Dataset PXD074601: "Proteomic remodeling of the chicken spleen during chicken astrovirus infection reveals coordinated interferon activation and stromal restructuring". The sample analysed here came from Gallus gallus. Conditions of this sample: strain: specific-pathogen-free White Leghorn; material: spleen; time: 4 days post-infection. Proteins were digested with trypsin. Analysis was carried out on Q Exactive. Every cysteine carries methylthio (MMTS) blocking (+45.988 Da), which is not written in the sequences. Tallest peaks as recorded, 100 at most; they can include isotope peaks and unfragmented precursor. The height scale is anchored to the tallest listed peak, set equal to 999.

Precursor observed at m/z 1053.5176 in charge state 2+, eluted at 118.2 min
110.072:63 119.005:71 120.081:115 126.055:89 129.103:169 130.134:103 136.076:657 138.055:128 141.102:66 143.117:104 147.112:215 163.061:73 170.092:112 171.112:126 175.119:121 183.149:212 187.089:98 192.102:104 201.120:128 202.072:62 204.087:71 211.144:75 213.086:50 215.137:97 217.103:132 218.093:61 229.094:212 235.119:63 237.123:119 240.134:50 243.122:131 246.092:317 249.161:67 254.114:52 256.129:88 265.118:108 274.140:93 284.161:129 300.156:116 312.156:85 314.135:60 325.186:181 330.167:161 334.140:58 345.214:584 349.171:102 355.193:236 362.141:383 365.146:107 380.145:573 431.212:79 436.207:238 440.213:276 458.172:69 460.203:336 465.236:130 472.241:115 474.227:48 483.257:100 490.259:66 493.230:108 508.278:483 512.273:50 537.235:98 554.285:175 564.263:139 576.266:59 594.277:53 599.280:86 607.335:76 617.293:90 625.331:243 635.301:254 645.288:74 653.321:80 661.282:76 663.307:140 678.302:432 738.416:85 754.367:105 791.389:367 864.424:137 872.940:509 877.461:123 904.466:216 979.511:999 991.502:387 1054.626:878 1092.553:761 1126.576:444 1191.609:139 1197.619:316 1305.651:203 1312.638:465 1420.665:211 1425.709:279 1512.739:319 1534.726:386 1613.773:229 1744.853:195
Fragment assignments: 147.11 y1; 345.21 y3; 508.28 y4; 979.51 y9; 490.26 y9++; 1126.58 y10; 1197.62 y11; 1312.64 y12; 1425.71 y13; 1512.74 y14; 265.12 b2; 380.15 b3; 493.23 b4; 594.28 b5; 129.10 y1-H2O; 362.14 b3-H2O; 576.27 b5-H2O; 663.31 b6-H2O; 237.12 a2; 465.24 a4; 300.16 int. LDA; 312.16 int. TDL-H2O; 330.17 int. TDL; 334.14 int. DAF; 431.21 int. TDLT; 472.24 int. PSSTV; 635.30 int. PSSTVY; 120.08 Imm-F; 136.08 Imm-Y
Match: YTDLTSLDAFPSSTVYPTK
P(correct): 99%
Lower-ranked matches: none found
PTMs: none; Monoisotopic mass: 2105.0205 Da; Precursor error: +0.1 ppm; Bond coverage: 12 of 18; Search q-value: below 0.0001; Source protein: DNA replication licensing factor MCM3 (MCM3, Q5ZMN2); Measured neutral mass: 2105.021 Da; Order not shown by the fragments: Y1-T2, P11-V15, P17-T18
Likely also present: NMDPLNDNVTSLLNQSSDK/2 at m/z 1052.99, with 246.09 b2; 349.17 y3; 436.21 y4; 458.17 b4; 564.26 y5; 678.30 y6; 791.39 y7; 991.50 y9; 1092.55 y10; 1534.73 y14